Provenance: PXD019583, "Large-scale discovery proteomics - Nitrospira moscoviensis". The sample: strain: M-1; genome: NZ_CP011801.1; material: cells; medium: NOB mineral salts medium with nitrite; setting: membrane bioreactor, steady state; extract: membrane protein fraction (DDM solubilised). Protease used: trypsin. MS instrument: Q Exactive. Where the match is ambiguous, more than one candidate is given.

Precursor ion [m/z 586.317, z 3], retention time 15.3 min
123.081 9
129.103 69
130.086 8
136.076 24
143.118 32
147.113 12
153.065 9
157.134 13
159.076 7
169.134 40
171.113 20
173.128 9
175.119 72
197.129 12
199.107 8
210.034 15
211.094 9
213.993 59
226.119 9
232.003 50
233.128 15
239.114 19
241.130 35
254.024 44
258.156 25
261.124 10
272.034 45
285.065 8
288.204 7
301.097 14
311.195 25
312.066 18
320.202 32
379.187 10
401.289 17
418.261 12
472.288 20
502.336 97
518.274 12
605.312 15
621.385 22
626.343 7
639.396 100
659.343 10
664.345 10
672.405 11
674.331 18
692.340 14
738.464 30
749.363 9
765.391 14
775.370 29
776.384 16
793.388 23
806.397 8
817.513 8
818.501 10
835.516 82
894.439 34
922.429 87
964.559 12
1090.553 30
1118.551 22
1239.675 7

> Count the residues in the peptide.
A total of 15 residues.

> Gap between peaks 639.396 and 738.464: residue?
Between the peaks lies a gap of 99.068, matching valine (V), for which the residue mass is 99.068.

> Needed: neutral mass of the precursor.
The expression (m/z − 1.00728) × 3 evaluates to 1755.929 Da.

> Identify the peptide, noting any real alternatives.
TRPYSSTEPVHTLIR, probability 0.99

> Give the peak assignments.
639.396 → y5
502.336 → y4
922.429 → b8
835.516 → y7
175.119 → y1
169.134 → int(PV-CO)
241.130 → b2-NH3
894.439 → a8
320.202 → y5^2
1090.553 → a10
738.464 → y6
775.370 → b7-H2O
258.156 → b2
311.195 → y5-H2O^2
136.076 → Y immonium
793.388 → b7
621.385 → y5-H2O
1118.551 → b10
239.114 → int(HT)
674.331 → b6-H2O
401.289 → y3
233.128 → int(PY-CO)
605.312 → b5
692.340 → b6
765.391 → a7
518.274 → b4
418.261 → y7^2
197.129 → int(PV)
964.559 → y8
664.345 → a6
261.124 → int(PY)
817.513 → y7-H2O
1239.675 → y11
288.204 → y2

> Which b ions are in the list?
b2, b4, b5, b6, b7, b8 and b10.

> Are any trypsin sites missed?
No missed cleavages.